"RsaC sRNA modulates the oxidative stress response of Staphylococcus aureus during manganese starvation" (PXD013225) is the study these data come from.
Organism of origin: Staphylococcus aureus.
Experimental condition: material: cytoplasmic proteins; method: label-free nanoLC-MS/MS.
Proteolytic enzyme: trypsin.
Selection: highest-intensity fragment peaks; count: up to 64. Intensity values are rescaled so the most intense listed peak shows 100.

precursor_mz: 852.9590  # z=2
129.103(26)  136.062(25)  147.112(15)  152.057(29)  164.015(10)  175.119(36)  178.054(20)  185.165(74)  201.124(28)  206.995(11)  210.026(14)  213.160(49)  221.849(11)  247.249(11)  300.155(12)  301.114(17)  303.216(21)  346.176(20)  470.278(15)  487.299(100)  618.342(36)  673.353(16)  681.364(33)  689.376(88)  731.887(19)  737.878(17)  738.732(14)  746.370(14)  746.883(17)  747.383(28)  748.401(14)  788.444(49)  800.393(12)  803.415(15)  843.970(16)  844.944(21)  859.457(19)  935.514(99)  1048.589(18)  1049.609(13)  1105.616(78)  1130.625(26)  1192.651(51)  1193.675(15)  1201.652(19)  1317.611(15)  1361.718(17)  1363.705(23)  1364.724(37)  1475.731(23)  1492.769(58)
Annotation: {"487.299": "y4", "935.514": "y8", "689.376": "y6", "1105.616": "y10", "185.165": "a2", "1492.769": "y14", "1192.651": "y11", "213.160": "b2", "788.444": "y7", "618.342": "y5", "175.119": "y1", "747.383": "y14^2 M+1", "1363.705": "y13", "1475.731": "y14-NH3", "303.216": "y2", "1048.589": "y9", "301.114": "internal EGN", "746.883": "y14^2", "737.878": "y14-H2O^2", "673.353": "y13-H2O^2", "803.415": "y15^2", "470.278": "y4-NH3", "300.155": "internal IEG"}
Possible peptides:
1. VIEGNSGLFVAMPSKR: 99%
Calculated monoisotopic mass: 1703.9029 Da | Precursor error: +0.3 ppm | Share of listed intensity explained: 64% | Bond coverage: 13 of 15 | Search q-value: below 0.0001 | From protein: Putative septation protein SpoVG (spoVG, Q99WA5) | Precursor neutral mass: 1703.903 Da | Residues whose order the peaks leave open: G4-N5, P13-S14